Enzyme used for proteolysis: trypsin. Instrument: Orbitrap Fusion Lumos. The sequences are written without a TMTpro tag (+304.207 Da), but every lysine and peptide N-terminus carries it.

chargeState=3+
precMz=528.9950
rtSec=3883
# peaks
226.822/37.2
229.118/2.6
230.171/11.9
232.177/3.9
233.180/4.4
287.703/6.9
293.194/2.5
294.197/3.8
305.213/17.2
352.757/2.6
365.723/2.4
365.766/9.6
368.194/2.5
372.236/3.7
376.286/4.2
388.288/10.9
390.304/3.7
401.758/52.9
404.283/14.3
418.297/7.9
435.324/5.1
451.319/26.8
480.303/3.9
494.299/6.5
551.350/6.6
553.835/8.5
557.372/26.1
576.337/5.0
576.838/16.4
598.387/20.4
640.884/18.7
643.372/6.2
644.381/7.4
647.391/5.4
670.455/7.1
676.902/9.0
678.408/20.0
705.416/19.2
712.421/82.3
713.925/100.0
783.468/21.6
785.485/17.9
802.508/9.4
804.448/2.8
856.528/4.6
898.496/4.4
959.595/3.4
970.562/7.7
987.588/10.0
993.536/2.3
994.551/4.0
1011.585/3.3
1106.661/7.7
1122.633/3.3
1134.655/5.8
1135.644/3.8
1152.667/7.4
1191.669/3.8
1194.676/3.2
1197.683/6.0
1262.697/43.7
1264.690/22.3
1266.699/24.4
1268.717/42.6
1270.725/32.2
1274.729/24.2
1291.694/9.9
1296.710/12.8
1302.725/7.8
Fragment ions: 287.703 [b2^2+]; 305.213 [intact tag]; 390.304 [a1]; 401.758 [b4^2+]; 418.297 [b1]; 451.319 [y1]; 494.299 [b6^2+]; 557.372 [b2-17]; 598.387 [y2]; 670.455 [b3-17]; 783.468 [y4]; 785.485 [b4-17]; 802.508 [b4]; 898.496 [y5]; 959.595 [a6]; 970.562 [b6-17]; 987.588 [b6]; 994.551 [y6-17]; 1011.585 [y6]; 1106.661 [a7]; 1134.655 [b7]
Shortlist:
- LRIDANFK (0.99)
Mods: only the fixed ones | Formula: C60[13C]14H123N15[15N]4O18 | Monoisotopic mass: 1583.9645 Da | Mass error: -0.8 ppm | Share of listed intensity explained: 28% | Cleavages seen: 6 of 7 | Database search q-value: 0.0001 | Observed mass: 1583.963 Da | Residues whose order the peaks leave open: A5-N6